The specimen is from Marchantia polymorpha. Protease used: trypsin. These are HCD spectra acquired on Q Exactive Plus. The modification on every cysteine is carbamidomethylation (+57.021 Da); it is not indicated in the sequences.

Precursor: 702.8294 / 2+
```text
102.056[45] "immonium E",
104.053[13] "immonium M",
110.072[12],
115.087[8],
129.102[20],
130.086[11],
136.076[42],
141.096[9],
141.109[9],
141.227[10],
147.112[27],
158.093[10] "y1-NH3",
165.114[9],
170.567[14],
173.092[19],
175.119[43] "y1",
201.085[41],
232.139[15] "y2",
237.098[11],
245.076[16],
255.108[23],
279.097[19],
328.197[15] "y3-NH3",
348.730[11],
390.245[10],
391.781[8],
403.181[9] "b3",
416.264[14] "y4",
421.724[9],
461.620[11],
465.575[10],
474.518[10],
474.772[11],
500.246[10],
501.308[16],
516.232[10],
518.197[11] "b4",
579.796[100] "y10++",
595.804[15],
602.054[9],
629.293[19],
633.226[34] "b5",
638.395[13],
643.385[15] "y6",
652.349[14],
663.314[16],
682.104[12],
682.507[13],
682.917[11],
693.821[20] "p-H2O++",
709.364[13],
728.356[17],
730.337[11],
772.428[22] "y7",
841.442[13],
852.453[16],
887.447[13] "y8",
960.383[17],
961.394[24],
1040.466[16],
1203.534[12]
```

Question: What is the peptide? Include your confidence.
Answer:
- MDRDDENLALGR - 99%
Apparently also in the isolation window: DREVEESDSSEISHKDEL [z=3] - 500.246 b4, 728.356 y6, 841.442 y7, 960.383 b8